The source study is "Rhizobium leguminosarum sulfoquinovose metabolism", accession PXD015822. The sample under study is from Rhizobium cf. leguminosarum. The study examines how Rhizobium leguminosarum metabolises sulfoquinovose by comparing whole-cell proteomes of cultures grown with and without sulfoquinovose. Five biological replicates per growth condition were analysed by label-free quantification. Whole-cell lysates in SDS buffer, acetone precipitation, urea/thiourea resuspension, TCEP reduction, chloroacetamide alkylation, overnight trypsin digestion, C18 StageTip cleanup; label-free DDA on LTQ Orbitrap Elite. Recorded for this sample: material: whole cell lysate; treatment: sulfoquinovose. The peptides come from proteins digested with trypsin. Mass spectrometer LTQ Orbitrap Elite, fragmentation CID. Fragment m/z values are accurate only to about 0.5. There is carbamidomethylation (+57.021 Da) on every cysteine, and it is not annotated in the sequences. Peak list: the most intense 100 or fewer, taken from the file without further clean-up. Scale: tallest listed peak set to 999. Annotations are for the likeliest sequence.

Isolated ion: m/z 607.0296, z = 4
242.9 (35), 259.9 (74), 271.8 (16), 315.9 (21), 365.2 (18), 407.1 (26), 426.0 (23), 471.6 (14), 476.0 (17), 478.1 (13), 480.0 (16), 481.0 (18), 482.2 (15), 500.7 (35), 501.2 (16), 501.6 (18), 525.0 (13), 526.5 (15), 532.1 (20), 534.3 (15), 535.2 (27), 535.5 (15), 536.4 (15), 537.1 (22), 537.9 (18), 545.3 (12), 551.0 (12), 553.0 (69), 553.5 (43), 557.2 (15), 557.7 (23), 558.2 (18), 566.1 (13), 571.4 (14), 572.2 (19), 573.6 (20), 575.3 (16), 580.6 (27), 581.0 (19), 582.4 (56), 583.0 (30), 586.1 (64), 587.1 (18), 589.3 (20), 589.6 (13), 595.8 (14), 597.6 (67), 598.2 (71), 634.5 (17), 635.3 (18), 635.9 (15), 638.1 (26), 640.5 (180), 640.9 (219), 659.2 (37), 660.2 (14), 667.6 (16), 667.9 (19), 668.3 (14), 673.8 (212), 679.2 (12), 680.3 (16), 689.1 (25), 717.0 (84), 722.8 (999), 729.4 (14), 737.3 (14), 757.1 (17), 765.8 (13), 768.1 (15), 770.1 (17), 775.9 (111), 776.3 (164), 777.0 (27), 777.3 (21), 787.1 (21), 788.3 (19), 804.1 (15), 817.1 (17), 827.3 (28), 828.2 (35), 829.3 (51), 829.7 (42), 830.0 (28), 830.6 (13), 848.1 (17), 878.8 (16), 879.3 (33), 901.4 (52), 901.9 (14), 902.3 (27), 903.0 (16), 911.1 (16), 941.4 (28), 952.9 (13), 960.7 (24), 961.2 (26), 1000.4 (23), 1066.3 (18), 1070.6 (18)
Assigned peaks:
407.1: b3
640.9: y18+++
673.8: y19+++
717.0: y20-H2O+++ or y20-NH3+++
722.8: y20+++
776.3: y21+++
960.7: y18++
Best match: VCFVYVGSHTDGGYSQAHDLGR (0.99)
Theoretical neutral mass: 2424.0917 Da
Mass error: -1.0 ppm
Share of listed intensity explained: 42%
Bonds covered: 4 of 21
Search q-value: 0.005
Residues the ladder does not order: Y5-R22